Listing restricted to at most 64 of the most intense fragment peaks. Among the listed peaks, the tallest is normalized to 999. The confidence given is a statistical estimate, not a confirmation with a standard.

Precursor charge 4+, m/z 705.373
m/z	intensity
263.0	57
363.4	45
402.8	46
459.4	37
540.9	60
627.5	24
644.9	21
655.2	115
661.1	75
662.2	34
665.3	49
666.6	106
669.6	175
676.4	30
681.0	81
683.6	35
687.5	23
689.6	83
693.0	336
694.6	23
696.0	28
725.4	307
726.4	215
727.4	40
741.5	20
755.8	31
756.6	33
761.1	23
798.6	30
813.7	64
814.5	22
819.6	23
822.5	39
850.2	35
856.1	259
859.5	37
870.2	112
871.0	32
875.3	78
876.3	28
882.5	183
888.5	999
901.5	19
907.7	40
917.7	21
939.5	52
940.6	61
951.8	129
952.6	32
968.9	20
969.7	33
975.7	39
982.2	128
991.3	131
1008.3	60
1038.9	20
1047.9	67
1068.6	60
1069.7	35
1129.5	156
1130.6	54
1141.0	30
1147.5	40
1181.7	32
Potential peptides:
1. [Carbamidomethyl]-VPTAIHQLYLDSNKIETIPNGYFK (possible, 45%)
2. VPTAIH[Carbamidomethyl]QLYLDSNKIETIPNGYFK (unlikely, 35%)
Positional isomers that this scan does not fully resolve.
Peaks accounted for (top candidate):
y6: 725.4
y8: 939.5
y9: 1068.6
y15++: 870.2
y16++: 951.8
y22+++: 856.1
y23+++: 888.5
b6: 676.4
b8: 917.7
b14++: 819.6
b16++: 940.6
b17++: 991.3
y17-H2O+++: 666.6
b12-H2O++: 689.6
b17-H2O++: 982.2
b18-H2O+++: 693.0
y23-H2O+++ or y23-NH3+++: 882.5
y9 isotope: 1069.7

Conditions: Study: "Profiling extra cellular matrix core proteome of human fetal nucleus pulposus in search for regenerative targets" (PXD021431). The sample derives from Homo sapiens. Sample conditions: material: nucleus pulposus tissue; extract: total protein (RIPA and 2% SDS), SDS-PAGE pre-fractionated. Proteolysis: trypsin. Instrument = LTQ Orbitrap Velos; fragmentation = CID. Fragment masses are of low resolution, good to about 0.5 m/z.